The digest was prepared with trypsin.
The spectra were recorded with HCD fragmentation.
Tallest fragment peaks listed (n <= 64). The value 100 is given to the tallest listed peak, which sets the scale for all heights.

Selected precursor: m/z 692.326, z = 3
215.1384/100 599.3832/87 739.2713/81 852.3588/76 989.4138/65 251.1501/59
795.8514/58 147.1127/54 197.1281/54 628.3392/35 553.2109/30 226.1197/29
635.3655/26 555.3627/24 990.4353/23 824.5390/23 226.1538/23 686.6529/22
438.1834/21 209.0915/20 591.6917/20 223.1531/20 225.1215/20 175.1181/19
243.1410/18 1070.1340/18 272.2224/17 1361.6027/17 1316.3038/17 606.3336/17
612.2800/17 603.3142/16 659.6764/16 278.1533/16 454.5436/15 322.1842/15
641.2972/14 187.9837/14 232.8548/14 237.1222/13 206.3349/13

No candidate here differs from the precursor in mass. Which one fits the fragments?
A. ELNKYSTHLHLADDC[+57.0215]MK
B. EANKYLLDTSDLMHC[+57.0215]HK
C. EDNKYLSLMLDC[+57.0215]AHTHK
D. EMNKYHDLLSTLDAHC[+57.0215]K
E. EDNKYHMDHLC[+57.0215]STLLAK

It is A, ELNKYSTHLHLADDC[+57.0215]MK.

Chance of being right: 0.99
Annotated peaks: y1+ (147.1127), a2+ (215.1384), internal-HL-CO (223.1531), b2-H2O+ (225.1215), b4++ (243.1410), internal-HL (251.1501), y2+ (278.1533), y3+ (438.1834), y4+ (553.2109), precursor-NH3+++ (686.6529), y6+ (739.2713), y13++ (795.8514), y7+ (852.3588), y8+ (989.4138)